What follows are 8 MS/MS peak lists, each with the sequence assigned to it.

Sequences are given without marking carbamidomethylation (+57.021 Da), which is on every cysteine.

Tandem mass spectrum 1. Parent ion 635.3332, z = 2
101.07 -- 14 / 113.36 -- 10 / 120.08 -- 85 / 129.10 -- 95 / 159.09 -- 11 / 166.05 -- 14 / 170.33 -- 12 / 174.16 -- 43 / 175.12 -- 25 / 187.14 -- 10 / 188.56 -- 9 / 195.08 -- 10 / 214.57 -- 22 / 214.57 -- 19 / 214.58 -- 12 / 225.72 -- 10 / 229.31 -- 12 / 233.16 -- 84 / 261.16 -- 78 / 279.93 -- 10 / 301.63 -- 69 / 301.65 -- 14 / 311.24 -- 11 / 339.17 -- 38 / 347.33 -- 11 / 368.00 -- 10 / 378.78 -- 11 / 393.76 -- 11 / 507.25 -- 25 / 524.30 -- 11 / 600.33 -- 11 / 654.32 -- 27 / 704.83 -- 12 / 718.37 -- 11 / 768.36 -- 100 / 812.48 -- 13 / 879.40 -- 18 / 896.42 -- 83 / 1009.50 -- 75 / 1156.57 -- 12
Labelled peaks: 175.12 y1 +R; 507.25 y5; 654.32 y6 +F; 768.36 y7 +N; 896.42 y8 +Q; 1009.50 y9 +L; 1156.57 y10 +F; 261.16 b2 +LF; 879.40 y8-NH3; 233.16 a2; 101.07 imm. Q; 120.08 imm. F
Interpretation: LFLQNFSSSAR (0.99)
Modified residues: none; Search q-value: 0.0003

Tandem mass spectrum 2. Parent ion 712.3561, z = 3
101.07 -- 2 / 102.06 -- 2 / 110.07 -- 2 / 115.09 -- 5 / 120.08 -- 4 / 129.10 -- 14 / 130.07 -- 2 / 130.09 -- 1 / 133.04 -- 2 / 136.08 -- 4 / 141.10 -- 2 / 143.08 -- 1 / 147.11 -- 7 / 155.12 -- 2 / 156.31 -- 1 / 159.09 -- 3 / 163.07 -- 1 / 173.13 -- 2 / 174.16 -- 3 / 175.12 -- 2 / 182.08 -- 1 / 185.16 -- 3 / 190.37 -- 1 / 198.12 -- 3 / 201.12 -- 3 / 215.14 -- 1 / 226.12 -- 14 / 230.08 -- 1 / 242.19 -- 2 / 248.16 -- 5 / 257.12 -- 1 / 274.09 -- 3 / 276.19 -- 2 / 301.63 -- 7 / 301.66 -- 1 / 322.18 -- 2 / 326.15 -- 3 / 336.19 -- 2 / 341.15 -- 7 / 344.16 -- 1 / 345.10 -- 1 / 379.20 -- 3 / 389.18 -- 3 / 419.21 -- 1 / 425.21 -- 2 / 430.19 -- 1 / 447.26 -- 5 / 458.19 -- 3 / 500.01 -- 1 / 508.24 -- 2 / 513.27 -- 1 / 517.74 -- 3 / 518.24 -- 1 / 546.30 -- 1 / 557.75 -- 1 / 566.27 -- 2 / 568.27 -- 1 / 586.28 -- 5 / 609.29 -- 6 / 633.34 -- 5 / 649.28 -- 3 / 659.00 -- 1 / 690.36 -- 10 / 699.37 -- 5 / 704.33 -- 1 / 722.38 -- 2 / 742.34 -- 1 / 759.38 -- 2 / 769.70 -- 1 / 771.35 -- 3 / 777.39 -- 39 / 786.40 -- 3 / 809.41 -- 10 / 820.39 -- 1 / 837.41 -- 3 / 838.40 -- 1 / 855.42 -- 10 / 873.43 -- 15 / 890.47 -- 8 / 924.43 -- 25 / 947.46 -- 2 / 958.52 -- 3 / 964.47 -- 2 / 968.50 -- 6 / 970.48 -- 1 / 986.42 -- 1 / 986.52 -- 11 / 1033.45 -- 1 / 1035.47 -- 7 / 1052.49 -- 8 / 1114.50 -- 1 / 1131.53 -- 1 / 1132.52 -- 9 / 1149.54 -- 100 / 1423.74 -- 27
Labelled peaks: 147.11 y1 +K; 248.16 y2 +T; 379.20 y3 +M; 508.24 y4 +E; 609.29 y5 +T; 722.38 y6 +L; 809.41 y7 +S; 924.43 y8 +D; 1052.49 y9 +Q; 1149.54 y10 +P; 242.19 b2 +LK; 586.28 b5 +DND; 699.37 b6 +I; 786.40 b7 +S; 873.43 b8 +S; 986.52 b9 +I; 129.10 y1-H2O; 130.09 y1-NH3; 1035.47 y9-NH3; 517.74 y9-H2O++; 518.24 y9-NH3++; 1131.53 y10-H2O; 1132.52 y10-NH3; 566.27 y10-H2O++; 568.27 b5-H2O; 855.42 b8-H2O; 968.50 b9-H2O; 958.52 a9; 173.13 int(IS-CO); 198.12 int(PQ-CO); 201.12 int(IS); 215.14 int(LT); 226.12 int(PQ); 230.08 int(DN); 341.15 int(PQD); 345.10 int(DND); 430.19 int(NDIS); 458.19 int(DNDI); 101.07 imm. Q; 102.06 imm. E
Interpretation: LKDNDISSIPQDSLTEMTK (0.99)
Modified residues: none; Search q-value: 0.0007; Taxon: Xenopus laevis

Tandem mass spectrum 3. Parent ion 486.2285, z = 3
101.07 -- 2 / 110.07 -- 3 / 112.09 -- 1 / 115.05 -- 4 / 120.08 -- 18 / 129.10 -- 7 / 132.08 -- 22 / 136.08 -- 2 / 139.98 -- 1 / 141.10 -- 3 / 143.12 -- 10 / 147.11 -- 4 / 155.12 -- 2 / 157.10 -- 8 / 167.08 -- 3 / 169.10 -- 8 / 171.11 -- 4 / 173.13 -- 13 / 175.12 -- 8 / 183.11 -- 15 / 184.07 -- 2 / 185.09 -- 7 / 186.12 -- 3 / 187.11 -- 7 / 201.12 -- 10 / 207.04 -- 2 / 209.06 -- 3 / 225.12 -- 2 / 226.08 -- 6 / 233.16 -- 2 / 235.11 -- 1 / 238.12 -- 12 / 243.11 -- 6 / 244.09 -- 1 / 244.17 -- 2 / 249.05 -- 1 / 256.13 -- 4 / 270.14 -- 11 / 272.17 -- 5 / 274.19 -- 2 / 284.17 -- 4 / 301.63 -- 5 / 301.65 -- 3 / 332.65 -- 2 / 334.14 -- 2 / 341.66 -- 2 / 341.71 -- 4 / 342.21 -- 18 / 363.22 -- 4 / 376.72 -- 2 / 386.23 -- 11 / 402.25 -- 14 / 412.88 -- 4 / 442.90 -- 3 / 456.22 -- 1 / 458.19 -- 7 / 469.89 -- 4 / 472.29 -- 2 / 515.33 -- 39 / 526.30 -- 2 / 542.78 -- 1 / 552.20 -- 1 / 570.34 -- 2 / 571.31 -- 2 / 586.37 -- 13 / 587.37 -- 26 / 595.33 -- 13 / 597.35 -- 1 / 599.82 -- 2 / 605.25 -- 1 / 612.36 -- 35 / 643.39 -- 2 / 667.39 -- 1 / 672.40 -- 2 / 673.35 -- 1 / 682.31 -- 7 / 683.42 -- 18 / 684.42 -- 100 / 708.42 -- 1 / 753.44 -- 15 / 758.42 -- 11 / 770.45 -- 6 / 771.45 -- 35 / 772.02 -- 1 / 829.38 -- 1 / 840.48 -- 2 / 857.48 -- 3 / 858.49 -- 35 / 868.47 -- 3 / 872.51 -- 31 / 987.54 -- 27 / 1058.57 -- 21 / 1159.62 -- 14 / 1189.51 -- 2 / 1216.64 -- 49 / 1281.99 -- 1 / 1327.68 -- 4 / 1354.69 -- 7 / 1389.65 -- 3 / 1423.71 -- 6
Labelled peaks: 147.11 y1 +K; 284.17 y2 +H; 456.22 y4 +GD; 682.31 y6 +PE; 341.66 y6++; 829.38 y7 +F; 1189.51 y11; 171.11 b2 +GL; 129.10 y1-H2O; 332.65 y6-H2O++; 143.12 a2; 110.07 imm. H; 120.08 imm. F
Interpretation: GLPSGTDFPEGDHK (0.90)
Modified residues: none; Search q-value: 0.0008; Taxon: Xenopus laevis

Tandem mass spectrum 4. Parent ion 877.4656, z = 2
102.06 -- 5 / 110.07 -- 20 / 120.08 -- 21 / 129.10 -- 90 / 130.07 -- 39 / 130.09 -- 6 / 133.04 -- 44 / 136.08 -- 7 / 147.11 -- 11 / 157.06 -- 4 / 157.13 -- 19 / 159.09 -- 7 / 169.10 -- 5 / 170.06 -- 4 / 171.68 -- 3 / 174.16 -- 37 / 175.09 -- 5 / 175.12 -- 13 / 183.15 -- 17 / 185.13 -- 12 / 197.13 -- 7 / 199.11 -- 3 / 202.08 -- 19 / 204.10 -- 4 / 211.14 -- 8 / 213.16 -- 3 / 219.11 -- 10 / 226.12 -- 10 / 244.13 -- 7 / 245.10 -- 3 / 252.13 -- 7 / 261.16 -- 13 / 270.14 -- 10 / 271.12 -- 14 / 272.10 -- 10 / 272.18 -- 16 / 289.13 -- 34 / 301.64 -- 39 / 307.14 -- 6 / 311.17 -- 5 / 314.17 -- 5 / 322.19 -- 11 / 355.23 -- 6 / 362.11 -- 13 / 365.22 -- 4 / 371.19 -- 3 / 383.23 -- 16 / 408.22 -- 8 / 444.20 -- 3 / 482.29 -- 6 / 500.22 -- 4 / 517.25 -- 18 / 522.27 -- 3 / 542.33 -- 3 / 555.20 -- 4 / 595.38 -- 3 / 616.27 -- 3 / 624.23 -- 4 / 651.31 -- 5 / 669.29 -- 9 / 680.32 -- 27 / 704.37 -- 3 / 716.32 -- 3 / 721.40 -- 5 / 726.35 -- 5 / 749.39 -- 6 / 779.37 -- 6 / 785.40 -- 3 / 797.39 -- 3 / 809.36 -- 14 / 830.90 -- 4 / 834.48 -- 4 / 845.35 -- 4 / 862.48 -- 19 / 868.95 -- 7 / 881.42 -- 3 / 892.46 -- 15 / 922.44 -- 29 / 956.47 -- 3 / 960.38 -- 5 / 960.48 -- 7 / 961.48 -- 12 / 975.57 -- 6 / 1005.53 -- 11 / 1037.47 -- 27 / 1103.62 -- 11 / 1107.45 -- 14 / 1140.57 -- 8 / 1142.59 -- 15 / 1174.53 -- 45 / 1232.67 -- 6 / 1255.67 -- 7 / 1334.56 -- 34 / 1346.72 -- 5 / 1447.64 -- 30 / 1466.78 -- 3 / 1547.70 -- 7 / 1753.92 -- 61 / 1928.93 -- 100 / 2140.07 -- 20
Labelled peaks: 147.11 y1 +K; 261.16 y2 +N; 408.22 y3 +F; 522.27 y4 +N; 651.31 y5 +E; 779.37 y6 +Q; 892.46 y7 +L; 1005.53 y8 +L; 1142.59 y9 +H; 1255.67 y10 +L; 785.40 y13++ +EGQ; 185.13 b2 +AL; 314.17 b3 +E; 371.19 b4 +G; 749.39 b7 +QLH; 862.48 b8 +L; 975.57 b9 +L; 1103.62 b10 +Q; 1232.67 b11 +E; 1346.72 b12 +N; 129.10 y1-H2O; 130.09 y1-NH3; 244.13 y2-NH3; 157.13 a2; 721.40 a7; 834.48 a8; 868.95 parent-NH3++; 1753.92 parent; 102.06 imm. E; 110.07 imm. H; 120.08 imm. F
Interpretation: ALEGQLHLLQENFNK (0.99)
Modified residues: none; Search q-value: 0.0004

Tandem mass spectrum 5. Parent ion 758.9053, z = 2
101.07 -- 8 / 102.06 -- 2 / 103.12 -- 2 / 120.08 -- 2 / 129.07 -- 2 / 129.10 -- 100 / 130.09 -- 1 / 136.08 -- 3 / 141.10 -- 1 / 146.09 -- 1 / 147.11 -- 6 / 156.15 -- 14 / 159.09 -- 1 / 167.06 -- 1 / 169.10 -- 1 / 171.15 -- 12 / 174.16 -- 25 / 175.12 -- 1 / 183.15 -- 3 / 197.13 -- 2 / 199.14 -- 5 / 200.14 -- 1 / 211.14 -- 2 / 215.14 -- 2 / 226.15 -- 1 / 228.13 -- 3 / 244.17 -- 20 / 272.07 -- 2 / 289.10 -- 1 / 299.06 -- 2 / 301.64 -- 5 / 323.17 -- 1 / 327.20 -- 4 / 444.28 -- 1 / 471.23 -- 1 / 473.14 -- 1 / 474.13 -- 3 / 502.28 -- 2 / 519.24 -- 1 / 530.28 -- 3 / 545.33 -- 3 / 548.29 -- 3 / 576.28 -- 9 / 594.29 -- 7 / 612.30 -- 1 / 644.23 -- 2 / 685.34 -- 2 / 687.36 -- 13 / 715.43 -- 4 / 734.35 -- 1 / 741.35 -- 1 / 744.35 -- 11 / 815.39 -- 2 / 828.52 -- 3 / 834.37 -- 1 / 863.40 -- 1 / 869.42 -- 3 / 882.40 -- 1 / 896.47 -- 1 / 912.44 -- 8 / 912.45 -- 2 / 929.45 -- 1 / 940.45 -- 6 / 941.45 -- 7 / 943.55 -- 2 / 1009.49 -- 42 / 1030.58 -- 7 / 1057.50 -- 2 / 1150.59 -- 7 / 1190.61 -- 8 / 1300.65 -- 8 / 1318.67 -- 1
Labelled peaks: 147.11 y1 +K; 244.17 y2 +P; 444.28 y4 +SI; 545.33 y5 +T; 715.43 y7 +GL; 828.52 y8 +L; 943.55 y9 +D; 1030.58 y10 +S; 1190.61 y11 +C; 1318.67 y12 +Q; 199.14 b2 +VV; 327.20 b3 +Q; 129.10 y1-H2O; 130.09 y1-NH3; 226.15 y2-H2O; 1300.65 y12-H2O; 171.15 a2; 101.07 imm. Q
Interpretation: VVQCSDLGLTSIPK (0.99)
Modified residues: only the fixed ones; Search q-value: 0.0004; Taxon: Xenopus laevis

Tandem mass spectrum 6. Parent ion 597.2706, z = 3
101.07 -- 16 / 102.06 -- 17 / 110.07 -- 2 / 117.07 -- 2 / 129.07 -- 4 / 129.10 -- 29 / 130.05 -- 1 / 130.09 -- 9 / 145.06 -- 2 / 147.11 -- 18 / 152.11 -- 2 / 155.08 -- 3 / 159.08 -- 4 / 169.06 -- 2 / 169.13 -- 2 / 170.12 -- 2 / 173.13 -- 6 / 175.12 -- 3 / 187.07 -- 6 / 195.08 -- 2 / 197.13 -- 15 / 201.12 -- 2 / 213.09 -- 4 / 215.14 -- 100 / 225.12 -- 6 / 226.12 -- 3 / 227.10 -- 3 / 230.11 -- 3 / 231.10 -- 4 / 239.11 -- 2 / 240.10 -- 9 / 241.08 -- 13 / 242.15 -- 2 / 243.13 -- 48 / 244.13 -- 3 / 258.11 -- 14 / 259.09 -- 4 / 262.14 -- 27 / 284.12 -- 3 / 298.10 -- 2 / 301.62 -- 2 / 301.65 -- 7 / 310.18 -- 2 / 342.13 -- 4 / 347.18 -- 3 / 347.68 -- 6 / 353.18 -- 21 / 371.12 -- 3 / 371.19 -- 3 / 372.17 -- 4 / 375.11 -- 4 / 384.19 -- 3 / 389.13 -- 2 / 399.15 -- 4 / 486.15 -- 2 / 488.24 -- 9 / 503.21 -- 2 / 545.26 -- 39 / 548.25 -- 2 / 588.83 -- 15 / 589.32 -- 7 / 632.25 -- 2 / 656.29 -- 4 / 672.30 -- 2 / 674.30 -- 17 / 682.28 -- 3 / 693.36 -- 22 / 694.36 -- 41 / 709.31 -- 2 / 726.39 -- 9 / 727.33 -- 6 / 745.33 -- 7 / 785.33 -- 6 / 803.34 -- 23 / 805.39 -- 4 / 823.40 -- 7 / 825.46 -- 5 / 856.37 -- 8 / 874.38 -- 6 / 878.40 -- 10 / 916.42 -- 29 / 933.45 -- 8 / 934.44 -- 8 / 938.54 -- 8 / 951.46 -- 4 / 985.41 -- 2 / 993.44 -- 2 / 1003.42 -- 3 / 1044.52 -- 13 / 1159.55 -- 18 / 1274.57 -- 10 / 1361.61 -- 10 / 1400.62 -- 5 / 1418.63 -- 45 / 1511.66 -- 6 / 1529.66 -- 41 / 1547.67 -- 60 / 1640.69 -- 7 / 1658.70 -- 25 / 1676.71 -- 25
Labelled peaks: 147.11 y1 +K; 262.14 y2 +D; 488.24 y4 +PE; 545.26 y5 +G; 674.30 y6 +E; 803.34 y7 +E; 916.42 y8 +L; 1044.52 y9 +K; 1159.55 y10 +D; 1274.57 y11 +D; 1361.61 y12 +S; 1418.63 y13 +G; 1547.67 y14 +E; 1676.71 y15 +E; 243.13 b2 +LE; 874.38 b8; 129.10 y1-H2O; 130.09 y1-NH3; 244.13 y2-H2O; 656.29 y6-H2O; 785.33 y7-H2O; 672.30 y12-H2O++; 1400.62 y13-H2O; 1529.66 y14-H2O; 1658.70 y15-H2O; 225.12 b2-H2O; 856.37 b8-H2O; 215.14 a2; 117.07 int(GS-CO); 145.06 int(GS); 155.08 int(GP); 159.08 int(EG-CO); 169.06 int(EG-H2O); 187.07 int(EG); 227.10 int(PE); 231.10 int(EE-CO); 241.08 int(EE-H2O); 259.09 int(EE); 284.12 int(EGP); 342.13 int(PED); 375.11 int(GSDD); 389.13 int(EGSD); 399.15 int(GPED); 102.06 imm. E
Interpretation: LEEGSDDKLEEGPEDK (0.99)
Modified residues: none; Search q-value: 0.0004; Taxon: Xenopus laevis

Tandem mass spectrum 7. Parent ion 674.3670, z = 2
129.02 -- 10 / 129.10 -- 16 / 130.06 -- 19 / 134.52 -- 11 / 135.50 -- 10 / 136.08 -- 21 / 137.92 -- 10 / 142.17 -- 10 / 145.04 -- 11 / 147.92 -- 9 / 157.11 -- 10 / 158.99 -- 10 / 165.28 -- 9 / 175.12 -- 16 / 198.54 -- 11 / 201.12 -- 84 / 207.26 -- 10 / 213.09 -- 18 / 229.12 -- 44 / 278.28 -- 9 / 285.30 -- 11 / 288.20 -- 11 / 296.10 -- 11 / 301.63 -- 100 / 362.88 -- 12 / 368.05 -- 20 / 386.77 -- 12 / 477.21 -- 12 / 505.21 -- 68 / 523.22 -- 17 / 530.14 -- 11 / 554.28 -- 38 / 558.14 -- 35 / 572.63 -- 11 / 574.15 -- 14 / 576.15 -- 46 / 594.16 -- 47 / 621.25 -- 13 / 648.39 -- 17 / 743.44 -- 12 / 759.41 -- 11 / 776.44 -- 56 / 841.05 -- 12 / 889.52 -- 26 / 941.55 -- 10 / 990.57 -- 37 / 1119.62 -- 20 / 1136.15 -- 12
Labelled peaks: 175.12 y1 +R; 288.20 y2 +L; 648.39 y5 +NFV; 776.44 y6 +Q; 889.52 y7 +L; 990.57 y8 +T; 1119.62 y9 +E; 229.12 b2 +DL; 157.11 y1-H2O; 759.41 y6-NH3; 554.28 b5-H2O; 201.12 a2
Interpretation: DLETLQNFVLR (0.99)
Modified residues: none; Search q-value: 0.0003; Taxon: Xenopus laevis

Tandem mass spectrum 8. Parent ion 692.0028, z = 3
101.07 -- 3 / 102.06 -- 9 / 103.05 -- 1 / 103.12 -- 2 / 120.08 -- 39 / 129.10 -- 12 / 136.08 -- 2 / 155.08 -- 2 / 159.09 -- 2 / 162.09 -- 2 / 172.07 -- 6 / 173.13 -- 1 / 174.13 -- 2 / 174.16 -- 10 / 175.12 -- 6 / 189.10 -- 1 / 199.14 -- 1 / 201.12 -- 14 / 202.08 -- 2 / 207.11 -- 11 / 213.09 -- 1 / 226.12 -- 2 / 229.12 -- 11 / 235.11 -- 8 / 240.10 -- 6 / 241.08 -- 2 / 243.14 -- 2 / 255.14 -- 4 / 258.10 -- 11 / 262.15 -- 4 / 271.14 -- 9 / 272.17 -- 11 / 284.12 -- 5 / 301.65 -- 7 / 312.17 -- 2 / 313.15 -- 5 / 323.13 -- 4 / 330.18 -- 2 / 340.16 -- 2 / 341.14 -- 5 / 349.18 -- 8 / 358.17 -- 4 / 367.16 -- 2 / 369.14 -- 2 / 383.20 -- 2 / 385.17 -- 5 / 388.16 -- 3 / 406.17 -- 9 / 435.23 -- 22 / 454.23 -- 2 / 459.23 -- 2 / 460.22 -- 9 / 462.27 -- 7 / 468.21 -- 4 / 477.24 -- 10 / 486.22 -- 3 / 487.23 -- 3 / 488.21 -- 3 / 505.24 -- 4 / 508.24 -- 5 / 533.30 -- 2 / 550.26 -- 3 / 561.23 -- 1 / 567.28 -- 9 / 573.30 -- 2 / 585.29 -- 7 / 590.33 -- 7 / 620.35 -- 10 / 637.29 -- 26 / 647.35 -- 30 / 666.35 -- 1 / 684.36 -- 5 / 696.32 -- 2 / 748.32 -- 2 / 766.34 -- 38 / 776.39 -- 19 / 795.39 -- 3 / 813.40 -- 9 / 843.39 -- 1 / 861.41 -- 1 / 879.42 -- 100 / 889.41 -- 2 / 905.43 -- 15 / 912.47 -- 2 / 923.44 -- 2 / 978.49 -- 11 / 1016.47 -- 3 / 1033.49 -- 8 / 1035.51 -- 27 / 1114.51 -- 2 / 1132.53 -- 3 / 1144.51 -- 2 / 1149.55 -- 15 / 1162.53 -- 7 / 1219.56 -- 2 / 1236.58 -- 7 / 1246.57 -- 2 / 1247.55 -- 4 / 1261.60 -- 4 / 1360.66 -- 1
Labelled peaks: 175.12 y1 +R; 262.15 y2 +S; 349.18 y3 +S; 462.27 y4 +L; 533.30 y5 +A; 590.33 y6 +G; 647.35 y7 +G; 776.39 y8 +E; 905.43 y9 +E; 1033.49 y10 +Q; 1162.53 y11 +E; 1261.60 y12 +V; 1360.66 y13 +V; 923.44 y18++; 229.12 b2 +VE; 813.40 b8; 912.47 b9 +V; 573.30 y6-NH3; 1016.47 y10-NH3; 508.24 y10-H2O++; 1144.51 y11-H2O; 696.32 b7-H2O; 795.39 b8-H2O; 201.12 a2; 284.12 int(EPG); 385.17 int(PGET); 486.22 int(VEQE); 585.29 int(PGETTV); 101.07 imm. Q; 102.06 imm. E
Interpretation: VEPGETTVVEQEEGGALSSR (0.99)
Modified residues: none; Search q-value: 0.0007; Taxon: Xenopus laevis

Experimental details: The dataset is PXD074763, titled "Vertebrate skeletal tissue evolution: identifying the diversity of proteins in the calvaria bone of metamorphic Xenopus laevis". The analysed material came from Xenopus laevis. The peptides come from proteins digested with trypsin. Tandem mass spectra were obtained on Q Exactive HF-X. Where isotope peaks gave a fragment's charge, it was converted to its singly charged m/z.